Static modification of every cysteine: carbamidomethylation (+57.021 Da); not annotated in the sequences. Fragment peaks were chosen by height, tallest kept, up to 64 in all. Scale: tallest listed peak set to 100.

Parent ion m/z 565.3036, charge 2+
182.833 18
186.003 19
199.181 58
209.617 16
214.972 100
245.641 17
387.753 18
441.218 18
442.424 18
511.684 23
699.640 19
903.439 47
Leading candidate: LIEYAVEHR
Conf.: 90%
PTMs: none; Chemical formula: C51H80N14O15; Share of listed intensity explained: 33%; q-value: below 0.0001
Assignments: 441.218 y3, 903.439 y7, 199.181 a2

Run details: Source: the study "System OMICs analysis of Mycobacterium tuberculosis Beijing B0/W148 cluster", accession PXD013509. In terms of species, the sample is from Mycobacterium tuberculosis. Sample conditions: material: cells; medium: Middlebrook 7H9 with OADC; extract: whole-cell lysate, in-gel trypsin digest. enzyme=trypsin. The spectra were recorded on Q Exactive.